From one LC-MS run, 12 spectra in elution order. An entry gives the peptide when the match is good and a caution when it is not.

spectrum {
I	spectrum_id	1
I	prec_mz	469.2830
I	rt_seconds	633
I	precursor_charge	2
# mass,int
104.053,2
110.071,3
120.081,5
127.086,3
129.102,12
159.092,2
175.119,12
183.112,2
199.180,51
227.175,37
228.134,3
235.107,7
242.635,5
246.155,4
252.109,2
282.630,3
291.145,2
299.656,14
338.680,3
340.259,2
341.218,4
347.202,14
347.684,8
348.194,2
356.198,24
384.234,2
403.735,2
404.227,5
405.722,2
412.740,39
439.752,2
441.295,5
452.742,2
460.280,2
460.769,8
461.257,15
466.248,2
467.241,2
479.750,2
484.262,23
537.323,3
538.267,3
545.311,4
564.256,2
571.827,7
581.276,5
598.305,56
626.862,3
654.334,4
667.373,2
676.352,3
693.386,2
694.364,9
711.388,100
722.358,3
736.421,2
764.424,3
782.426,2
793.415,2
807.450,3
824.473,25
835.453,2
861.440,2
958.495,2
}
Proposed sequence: ILLNHTAR
Match confidence: secure, 99%
Could also be: none
PTMs: none; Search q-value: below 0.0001; Species: Akkermansia muciniphila; Precursor neutral mass: 936.551 Da
Peak identities: imm(H) = 110.071 | y1 = 175.119 | a2 = 199.180 | b2 = 227.175 | internal-LN = 228.134 | y4 2+ = 242.635 | y2 = 246.155 | internal-NH = 252.109 | y5-NH3 2+ = 291.145 | y5 2+ = 299.656 | b3 = 340.259 | internal-LLN = 341.218 | y3 = 347.202 | y6-NH3 2+ = 347.684 | y6 2+ = 356.198 | y7-H2O 2+ = 403.735 | y7-NH3 2+ = 404.227 | y7 2+ = 412.740 | p-H2O 2+ = 460.280 | p-NH3 2+ = 460.769 | y4-H2O = 466.248 | y4-NH3 = 467.241 | y4 = 484.262 | y5-NH3 = 581.276 | y5 = 598.305 | y6-NH3 = 694.364 | y6 = 711.388 | y7-NH3 = 807.450 | y7 = 824.473

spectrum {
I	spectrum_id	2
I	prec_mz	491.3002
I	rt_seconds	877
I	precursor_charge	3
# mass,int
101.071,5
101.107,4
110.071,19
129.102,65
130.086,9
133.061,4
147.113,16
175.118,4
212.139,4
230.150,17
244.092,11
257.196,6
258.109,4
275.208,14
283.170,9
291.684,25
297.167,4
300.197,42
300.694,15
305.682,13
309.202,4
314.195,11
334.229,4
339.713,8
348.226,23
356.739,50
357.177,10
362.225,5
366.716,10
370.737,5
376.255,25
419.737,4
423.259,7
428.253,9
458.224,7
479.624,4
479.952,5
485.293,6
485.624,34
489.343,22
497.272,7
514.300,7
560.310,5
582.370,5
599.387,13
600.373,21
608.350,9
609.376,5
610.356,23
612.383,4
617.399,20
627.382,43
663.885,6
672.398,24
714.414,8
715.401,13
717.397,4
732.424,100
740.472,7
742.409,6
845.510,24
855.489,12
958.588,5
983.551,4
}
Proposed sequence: KKEQLIDQLTKK
Match confidence: secure, 99%
Could also be: none
PTMs: none; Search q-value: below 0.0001; Species: Akkermansia muciniphila; Precursor neutral mass: 1470.879 Da
Peak identities: imm(Q) = 101.071 | a1 = 101.107 | b2 2+ = 129.102 | y1-NH3 = 130.086 | y1 = 147.113 | internal-TK-H2O = 212.139 | internal-TK = 230.150 | internal-DQ = 244.092 | b2 = 257.196 | internal-EQ = 258.109 | y2 = 275.208 | y5-H2O 2+ = 300.197 | b5-NH3 2+ = 305.682 | y5 2+ = 309.202 | b5 2+ = 314.195 | internal-IDQ = 357.177 | b6-NH3 2+ = 362.225 | y6 2+ = 366.716 | b6 2+ = 370.737 | y3 = 376.255 | b7-NH3 2+ = 419.737 | y7 2+ = 423.259 | b7 2+ = 428.253 | internal-DQLT = 458.224 | p-H2O 3+ = 485.293 | p-NH3 3+ = 485.624 | y4 = 489.343 | b4-NH3 = 497.272 | b4 = 514.300 | y5-H2O = 599.387 | y5-NH3 = 600.373 | y10 2+ = 608.350 | b5-H2O = 609.376 | b5-NH3 = 610.356 | y5 = 617.399 | b5 = 627.382 | y11-NH3 2+ = 663.885 | y11 2+ = 672.398 | y6-H2O = 714.414 | y6-NH3 = 715.401 | y6 = 732.424 | b6 = 740.472 | y7 = 845.510 | b7 = 855.489 | y8 = 958.588 | b8 = 983.551

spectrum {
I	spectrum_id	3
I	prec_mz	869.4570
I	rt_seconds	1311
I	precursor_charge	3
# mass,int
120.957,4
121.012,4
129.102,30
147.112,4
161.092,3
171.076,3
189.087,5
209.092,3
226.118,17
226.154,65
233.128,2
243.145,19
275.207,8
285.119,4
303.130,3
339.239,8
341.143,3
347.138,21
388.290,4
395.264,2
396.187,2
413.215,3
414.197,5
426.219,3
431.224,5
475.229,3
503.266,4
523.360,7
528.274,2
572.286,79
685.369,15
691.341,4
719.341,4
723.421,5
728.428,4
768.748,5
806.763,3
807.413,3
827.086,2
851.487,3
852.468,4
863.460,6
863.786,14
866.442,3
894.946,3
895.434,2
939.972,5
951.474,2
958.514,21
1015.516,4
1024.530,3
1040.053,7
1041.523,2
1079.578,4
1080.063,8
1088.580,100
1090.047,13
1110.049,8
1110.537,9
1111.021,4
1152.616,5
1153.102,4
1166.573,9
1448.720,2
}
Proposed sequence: STNKPYPSGTVLRDTNFPNEIKK
Match confidence: probable, 90%
Could also be: none
PTMs: none; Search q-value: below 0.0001; Species: Akkermansia muciniphila; Precursor neutral mass: 2605.349 Da
Peak identities: y1-H2O = 129.102 | y1 = 147.112 | a2 = 161.092 | b2-H2O = 171.076 | b2 = 189.087 | internal-KP = 226.154 | internal-NK = 243.145 | y2 = 275.207 | b3-H2O = 285.119 | b3 = 303.130 | internal-PNE = 341.143 | y3 = 388.290 | b4-H2O = 413.215 | b4-NH3 = 414.197 | b4 = 431.224 | b5 = 528.274 | b6 = 691.341 | y6 = 728.428 | y20 3+ = 768.748 | y21 3+ = 806.763 | p-H2O 3+ = 863.460 | p-NH3 3+ = 863.786 | b16 2+ = 866.442 | b17 2+ = 939.972 | y17 2+ = 958.514 | y18 2+ = 1040.053 | y19-H2O 2+ = 1079.578 | y19-NH3 2+ = 1080.063 | y19 2+ = 1088.580 | b20 2+ = 1110.049 | y20 2+ = 1152.616 | b21 2+ = 1166.573

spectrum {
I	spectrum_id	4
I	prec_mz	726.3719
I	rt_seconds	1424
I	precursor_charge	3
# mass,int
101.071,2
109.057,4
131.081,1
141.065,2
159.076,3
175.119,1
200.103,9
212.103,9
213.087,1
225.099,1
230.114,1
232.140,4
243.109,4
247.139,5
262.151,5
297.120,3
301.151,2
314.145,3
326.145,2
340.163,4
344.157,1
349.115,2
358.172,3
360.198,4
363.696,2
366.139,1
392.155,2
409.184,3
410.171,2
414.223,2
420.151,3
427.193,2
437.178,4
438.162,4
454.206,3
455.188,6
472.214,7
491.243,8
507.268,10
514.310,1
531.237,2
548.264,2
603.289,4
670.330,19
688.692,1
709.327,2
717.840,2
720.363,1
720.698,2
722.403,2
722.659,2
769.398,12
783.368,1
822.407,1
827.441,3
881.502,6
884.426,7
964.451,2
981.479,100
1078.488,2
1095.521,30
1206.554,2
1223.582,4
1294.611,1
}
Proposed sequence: NPEAYRELYTITPDKNPR
Match confidence: probable, 90%
Could also be: none
PTMs: none; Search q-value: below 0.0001; Species: Akkermansia muciniphila; Precursor neutral mass: 2176.094 Da
Peak identities: y1 = 175.119 | b2 = 212.103 | y6 2+ = 363.696 | y7 2+ = 414.223 | y4 = 514.310 | p-H2O 3+ = 720.363 | p-NH3 3+ = 720.698 | y7 = 827.441
Probably co-isolated: GTAQNPDVYFQGR (2+), giving b2 = 159.076 | b3 = 230.114 | y2 = 232.140 | b4 = 358.172 | y3 = 360.198 | b5 = 472.214 | y4 = 507.268 | y5 = 670.330 | y6 = 769.398 | b8 = 783.368 | y7 = 884.426 | y8 = 981.479 | y9 = 1095.521 | y10 = 1223.582 | y11 = 1294.611

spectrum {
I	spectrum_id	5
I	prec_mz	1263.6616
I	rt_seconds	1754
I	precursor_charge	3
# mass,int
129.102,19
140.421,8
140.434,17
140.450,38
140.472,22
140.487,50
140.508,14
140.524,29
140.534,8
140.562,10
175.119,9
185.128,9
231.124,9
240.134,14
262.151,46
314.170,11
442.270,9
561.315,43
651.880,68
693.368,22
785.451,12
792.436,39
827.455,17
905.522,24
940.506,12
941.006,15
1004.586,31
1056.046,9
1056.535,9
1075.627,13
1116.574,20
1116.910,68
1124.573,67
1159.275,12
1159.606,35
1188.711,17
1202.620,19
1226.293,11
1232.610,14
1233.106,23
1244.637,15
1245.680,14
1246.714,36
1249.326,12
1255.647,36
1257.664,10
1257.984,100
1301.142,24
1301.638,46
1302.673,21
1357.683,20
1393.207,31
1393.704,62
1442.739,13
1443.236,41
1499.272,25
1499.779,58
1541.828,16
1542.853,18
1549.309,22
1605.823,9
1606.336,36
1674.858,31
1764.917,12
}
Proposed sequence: LAEKHNVLVALHTDHCQPEHVDTFLRPLIAESR
Match confidence: secure, 99%
Could also be: none
PTMs: none; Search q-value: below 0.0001; Species: Akkermansia muciniphila; Precursor neutral mass: 3787.963 Da
Peak identities: y1 = 175.119 | b2 = 185.128 | y2 = 262.151 | b3 = 314.170 | b4 = 442.270 | b5-H2O = 561.315 | y11 2+ = 651.880 | b6 = 693.368 | y7 = 785.451 | b7 = 792.436 | y14 2+ = 827.455 | b8 = 905.522 | y16 2+ = 940.506 | y16 2+ M+1 = 941.006 | b9 = 1004.586 | y18 2+ = 1056.046 | b10 = 1075.627 | y19 2+ = 1124.573 | y30 3+ = 1159.275 | y30 3+ M+1 = 1159.606 | b11 = 1188.711 | y21 2+ = 1232.610 | y21 2+ M+1 = 1233.106 | p-H2O 3+ = 1257.664 | p-NH3 3+ = 1257.984 | y22 2+ = 1301.142 | y22 2+ M+1 = 1301.638 | y23 2+ = 1357.683 | y24 2+ = 1393.207 | y24 2+ M+1 = 1393.704 | y25 2+ = 1442.739 | y25 2+ M+1 = 1443.236 | y26 2+ = 1499.272 | y26 2+ M+1 = 1499.779 | b14 = 1541.828 | y28 2+ = 1605.823 | b16-NH3 = 1764.917

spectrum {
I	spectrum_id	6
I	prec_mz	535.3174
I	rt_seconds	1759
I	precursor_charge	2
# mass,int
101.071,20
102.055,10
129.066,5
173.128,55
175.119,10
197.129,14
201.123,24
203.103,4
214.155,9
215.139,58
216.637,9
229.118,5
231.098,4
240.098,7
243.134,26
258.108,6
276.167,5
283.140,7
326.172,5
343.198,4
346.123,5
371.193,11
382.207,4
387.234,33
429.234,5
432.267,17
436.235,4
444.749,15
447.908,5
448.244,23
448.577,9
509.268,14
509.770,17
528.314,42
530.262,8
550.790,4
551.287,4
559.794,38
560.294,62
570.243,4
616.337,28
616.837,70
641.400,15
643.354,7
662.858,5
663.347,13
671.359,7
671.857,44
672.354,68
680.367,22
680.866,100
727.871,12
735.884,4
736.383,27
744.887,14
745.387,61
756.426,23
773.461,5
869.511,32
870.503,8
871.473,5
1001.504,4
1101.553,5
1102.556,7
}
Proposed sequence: SILDIPANVK
Match confidence: probable, 90%
Could also be: none
PTMs: none; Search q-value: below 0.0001; Species: Akkermansia muciniphila; Precursor neutral mass: 1068.620 Da
Peak identities: a2 = 173.128 | b2 = 201.123 | y3-NH3 = 343.198 | b4 = 429.234 | y5 = 528.314 | y6 = 641.400 | y7 = 756.426 | y8 = 869.511

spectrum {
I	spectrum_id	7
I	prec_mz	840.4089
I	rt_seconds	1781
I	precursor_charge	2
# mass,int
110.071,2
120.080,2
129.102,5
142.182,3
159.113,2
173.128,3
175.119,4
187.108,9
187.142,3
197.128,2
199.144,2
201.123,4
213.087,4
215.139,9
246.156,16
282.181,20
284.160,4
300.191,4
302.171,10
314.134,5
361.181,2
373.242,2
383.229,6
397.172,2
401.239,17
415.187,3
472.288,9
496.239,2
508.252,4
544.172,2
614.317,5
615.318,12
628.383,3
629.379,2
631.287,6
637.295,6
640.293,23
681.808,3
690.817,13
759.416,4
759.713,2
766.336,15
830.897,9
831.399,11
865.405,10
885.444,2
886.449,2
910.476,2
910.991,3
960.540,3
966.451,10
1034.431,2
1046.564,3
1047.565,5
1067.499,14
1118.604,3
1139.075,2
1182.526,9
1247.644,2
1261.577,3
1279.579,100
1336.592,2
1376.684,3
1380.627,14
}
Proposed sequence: VSITPDTTVEEFDAR
Match confidence: secure, 99%
Could also be: none
PTMs: none; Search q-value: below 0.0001; Species: Akkermansia muciniphila; Precursor neutral mass: 1678.803 Da
Peak identities: imm(F) = 120.080 | a2 = 159.113 | internal-SI-CO = 173.128 | y1 = 175.119 | b2 = 187.108 | internal-IT-CO = 187.142 | internal-IT-H2O = 197.128 | internal-SI = 201.123 | internal-PD = 213.087 | internal-IT = 215.139 | y2 = 246.156 | b3-H2O = 282.181 | internal-SIT-H2O = 284.160 | b3 = 300.191 | internal-SIT = 302.171 | internal-TPD = 314.134 | y3 = 361.181 | a4 = 373.242 | b4-H2O = 383.229 | b4 = 401.239 | y4 = 508.252 | y11-H2O 2+ = 631.287 | y5 = 637.295 | y11 2+ = 640.293 | y12-H2O 2+ = 681.808 | y12 2+ = 690.817 | y6 = 766.336 | p-H2O 2+ = 831.399 | y7 = 865.405 | y8 = 966.451 | y9 = 1067.499 | y10 = 1182.526 | y11-H2O = 1261.577 | y11 = 1279.579 | y12 = 1380.627

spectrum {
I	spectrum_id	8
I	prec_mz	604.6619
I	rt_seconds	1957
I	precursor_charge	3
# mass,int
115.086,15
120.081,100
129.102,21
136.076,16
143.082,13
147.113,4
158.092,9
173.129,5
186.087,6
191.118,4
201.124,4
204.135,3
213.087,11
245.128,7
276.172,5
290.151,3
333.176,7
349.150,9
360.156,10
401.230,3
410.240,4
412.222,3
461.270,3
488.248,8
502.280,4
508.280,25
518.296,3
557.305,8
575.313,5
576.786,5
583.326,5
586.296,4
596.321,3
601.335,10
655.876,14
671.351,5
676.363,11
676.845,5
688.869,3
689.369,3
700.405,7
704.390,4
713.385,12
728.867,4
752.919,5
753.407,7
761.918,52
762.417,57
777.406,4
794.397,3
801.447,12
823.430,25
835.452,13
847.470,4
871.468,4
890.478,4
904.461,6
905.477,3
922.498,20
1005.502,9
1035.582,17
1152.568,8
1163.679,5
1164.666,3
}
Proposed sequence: AAFPDFKLVFTNKGEK
Match confidence: secure, 99%
Could also be: none
PTMs: none; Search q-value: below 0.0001; Species: Akkermansia muciniphila; Precursor neutral mass: 1810.964 Da
Peak identities: a2 = 115.086 | imm(F) = 120.081 | y1-H2O = 129.102 | b2 = 143.082 | y1 = 147.113 | internal-PD = 213.087 | internal-FP = 245.128 | internal-FK = 276.172 | b3 = 290.151 | y3 = 333.176 | internal-FPD = 360.156 | y7 2+ = 412.222 | y4 = 461.270 | internal-PDFK = 488.248 | y13 3+ = 508.280 | y9 2+ = 518.296 | y5-H2O = 557.305 | y5 = 575.313 | internal-PDFKL = 601.335 | y11 2+ = 655.876 | y6 = 676.363 | internal-PDFKLV = 700.405 | y12-H2O 2+ = 704.390 | y12 2+ = 713.385 | y13-NH3 2+ = 753.407 | y13 2+ = 761.918 | y13 2+ M+1 = 762.417 | y7 = 823.430 | y14 2+ = 835.452 | b8 = 890.478 | y8-NH3 = 905.477 | y8 = 922.498 | y9 = 1035.582 | y10 = 1163.679
Probably co-isolated: NAYISIFTCPSVAKDGK (3+), giving b2 = 186.087 | y2 = 204.135 | b3 = 349.150 | y8 = 801.447 | y9 = 904.461 | y10 = 1005.502 | y11 = 1152.568

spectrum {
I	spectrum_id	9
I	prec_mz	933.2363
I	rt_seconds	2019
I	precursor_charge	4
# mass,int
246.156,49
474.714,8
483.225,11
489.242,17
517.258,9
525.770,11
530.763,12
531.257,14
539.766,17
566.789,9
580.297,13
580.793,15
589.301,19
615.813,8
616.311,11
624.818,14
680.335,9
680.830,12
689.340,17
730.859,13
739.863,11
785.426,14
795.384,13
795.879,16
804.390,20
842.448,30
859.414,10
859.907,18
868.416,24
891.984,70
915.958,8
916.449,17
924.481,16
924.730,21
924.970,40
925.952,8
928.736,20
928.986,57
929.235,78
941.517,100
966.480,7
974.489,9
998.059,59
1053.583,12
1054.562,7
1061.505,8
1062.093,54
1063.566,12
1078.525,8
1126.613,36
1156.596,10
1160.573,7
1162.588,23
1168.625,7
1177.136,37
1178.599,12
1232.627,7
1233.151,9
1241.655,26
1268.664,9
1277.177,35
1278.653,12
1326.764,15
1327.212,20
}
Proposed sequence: QAEQGKHDAIVAETEQLVVNNAALRQLKADQDAR
Match confidence: probable, 90%
Could also be: none
PTMs: none; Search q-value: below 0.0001; Species: Akkermansia muciniphila; Precursor neutral mass: 3728.916 Da
Peak identities: y2 = 246.156 | b9-NH3 2+ = 474.714 | b9 2+ = 483.225 | y4 = 489.242 | b10-H2O 2+ = 530.763 | b10-NH3 2+ = 531.257 | b10 2+ = 539.766 | b11-H2O 2+ = 580.297 | b11-NH3 2+ = 580.793 | b11 2+ = 589.301 | b12-H2O 2+ = 615.813 | b12-NH3 2+ = 616.311 | b12 2+ = 624.818 | b13-H2O 2+ = 680.335 | b13-NH3 2+ = 680.830 | b13 2+ = 689.340 | b14-H2O 2+ = 730.859 | b14 2+ = 739.863 | y14 2+ = 785.426 | b15-H2O 2+ = 795.384 | b15-NH3 2+ = 795.879 | b15 2+ = 804.390 | y15 2+ = 842.448 | b16-H2O 2+ = 859.414 | b16-NH3 2+ = 859.907 | b16 2+ = 868.416 | y16 2+ = 891.984 | b17-H2O 2+ = 915.958 | b17-NH3 2+ = 916.449 | b17 2+ = 924.970 | p-H2O 4+ = 928.736 | p-NH3 4+ = 928.986 | p-NH3 4+ M+1 = 929.235 | y17 2+ = 941.517 | b18 2+ = 974.489 | y18 2+ = 998.059 | y19-NH3 2+ = 1053.583 | b10-NH3 = 1061.505 | y19 2+ = 1062.093 | b10 = 1078.525 | y20 2+ = 1126.613 | b11-NH3 = 1160.573 | y21-NH3 2+ = 1168.625 | y21 2+ = 1177.136 | y22-NH3 2+ = 1233.151 | y22 2+ = 1241.655 | y23-NH3 2+ = 1268.664 | y23 2+ = 1277.177

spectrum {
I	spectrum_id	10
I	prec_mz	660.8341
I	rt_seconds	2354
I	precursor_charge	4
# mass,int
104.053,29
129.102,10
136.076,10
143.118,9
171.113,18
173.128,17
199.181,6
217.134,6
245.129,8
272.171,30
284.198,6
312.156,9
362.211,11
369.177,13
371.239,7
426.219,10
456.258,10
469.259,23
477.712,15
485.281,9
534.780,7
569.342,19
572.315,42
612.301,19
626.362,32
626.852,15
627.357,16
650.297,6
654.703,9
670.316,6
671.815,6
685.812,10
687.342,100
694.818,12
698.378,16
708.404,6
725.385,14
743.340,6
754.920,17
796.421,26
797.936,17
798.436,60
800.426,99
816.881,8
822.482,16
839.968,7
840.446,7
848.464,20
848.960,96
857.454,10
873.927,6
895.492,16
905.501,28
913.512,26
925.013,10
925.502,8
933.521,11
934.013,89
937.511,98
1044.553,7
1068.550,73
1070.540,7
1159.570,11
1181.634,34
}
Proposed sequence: SIKEEHDDVYTAPFLVALWHNR
Match confidence: probable, 90%
Could also be: none
PTMs: none; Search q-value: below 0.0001; Species: Akkermansia muciniphila; Precursor neutral mass: 2639.307 Da
Peak identities: imm(Y) = 136.076 | a2 = 173.128 | y3 = 426.219 | b8 2+ = 477.712 | y4 = 612.301 | y10 2+ = 626.852 | y10 2+ M+1 = 627.357 | b11-H2O 2+ = 650.297 | b12-H2O 2+ = 685.812 | b12 2+ = 694.818 | y5 = 725.385 | b13 2+ = 743.340 | y6 = 796.421 | b14 2+ = 816.881 | y7 = 895.492
Probably co-isolated: RGIEIGPVDMLIDSNVPR (3+), giving y2 = 272.171 | y3 = 371.239 | b4 = 456.258 | y4 = 485.281 | b5 = 569.342 | y5 = 572.315 | b6 = 626.362 | y6 = 687.342 | y7 = 800.426 | b8 = 822.482 | y8 = 913.512 | b9 = 937.511 | y9 = 1044.553 | b10 = 1068.550 | y10 = 1159.570 | b11 = 1181.634

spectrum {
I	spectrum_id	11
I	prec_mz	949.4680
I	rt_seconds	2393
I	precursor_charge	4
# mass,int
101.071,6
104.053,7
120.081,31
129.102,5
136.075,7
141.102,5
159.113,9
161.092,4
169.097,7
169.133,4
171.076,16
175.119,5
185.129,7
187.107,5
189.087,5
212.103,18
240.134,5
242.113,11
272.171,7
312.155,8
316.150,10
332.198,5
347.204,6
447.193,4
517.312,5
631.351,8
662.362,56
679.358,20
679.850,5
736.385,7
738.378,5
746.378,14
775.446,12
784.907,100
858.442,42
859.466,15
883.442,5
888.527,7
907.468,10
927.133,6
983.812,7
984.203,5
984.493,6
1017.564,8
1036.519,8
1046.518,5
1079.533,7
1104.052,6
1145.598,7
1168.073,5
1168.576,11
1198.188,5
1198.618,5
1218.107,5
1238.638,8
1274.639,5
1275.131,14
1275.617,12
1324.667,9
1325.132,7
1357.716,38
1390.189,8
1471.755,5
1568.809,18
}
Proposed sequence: SVEMLEASGLMVNVEDYDNKVGFSERANVPIEPR
Match confidence: uncertain, 60%
Could also be: another sequence or form [uncertain, 40%]
Precursor neutral mass: 3793.843 Da
Peak identities: imm(M) = 104.053 | imm(F) = 120.081 | imm(Y) = 136.075 | a2 = 159.113 | b2-H2O = 169.097 | y1 = 175.119 | b2 = 187.107 | y2 = 272.171 | b3 = 316.150 | y6-NH3 2+ = 347.204 | b4 = 447.193 | y13 2+ = 736.385 | y20 2+ = 1168.073 | y20 2+ M+1 = 1168.576 | y13 = 1471.755

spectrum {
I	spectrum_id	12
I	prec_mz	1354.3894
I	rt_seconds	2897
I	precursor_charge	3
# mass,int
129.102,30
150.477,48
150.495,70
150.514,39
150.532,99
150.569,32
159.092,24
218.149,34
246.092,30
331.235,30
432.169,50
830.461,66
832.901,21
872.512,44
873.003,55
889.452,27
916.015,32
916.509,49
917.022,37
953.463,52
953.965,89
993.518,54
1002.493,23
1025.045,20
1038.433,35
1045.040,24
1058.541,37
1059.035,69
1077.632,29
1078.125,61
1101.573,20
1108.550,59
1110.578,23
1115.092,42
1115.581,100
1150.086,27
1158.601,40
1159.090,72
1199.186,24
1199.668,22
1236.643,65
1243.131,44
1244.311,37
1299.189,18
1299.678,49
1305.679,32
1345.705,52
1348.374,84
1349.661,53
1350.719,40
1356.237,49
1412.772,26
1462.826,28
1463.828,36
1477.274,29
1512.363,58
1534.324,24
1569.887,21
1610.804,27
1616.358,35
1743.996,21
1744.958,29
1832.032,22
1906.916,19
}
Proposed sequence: MNWFKTDDVRIQDIEP(ox)LISPAILIKDYPATTEIAK
Match confidence: favoured, 65%
Could also be: M(ox)NWFKTDDVRIQDIEPLISPAILIKDYPATTEIAK [outside chance, 25%]
Too few site-determining ions to place the modification firmly.
Precursor neutral mass: 4060.146 Da
Peak identities (best match): y1-H2O = 129.102 | imm(W) = 159.092 | y2 = 218.149 | b2 = 246.092 | y3 = 331.235 | b3 = 432.169 | y8 = 830.461 | y16 2+ = 872.512 | y17 2+ = 916.015 | y17 2+ M+1 = 916.509 | y9 = 993.518 | b8 = 1038.433 | y10 = 1108.550 | y11 = 1236.643 | p-H2O 3+ = 1348.374 | y13 = 1462.826 | y13 M+1 = 1463.828 | b25 2+ = 1477.274 | y27 2+ = 1512.363 | y28 2+ = 1569.887 | b27 2+ = 1616.358 | y16 = 1743.996

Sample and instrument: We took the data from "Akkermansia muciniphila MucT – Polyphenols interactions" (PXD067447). The sample was sourced from Akkermansia muciniphila ATCC BAA-835. Recorded for this sample: strain: MucT (ATCC BAA-835); material: cells; medium: basal medium; treatment: vehicle control; time: 21 h. The digesting enzyme was trypsin. Acquisition: HCD on Orbitrap Exploris 480.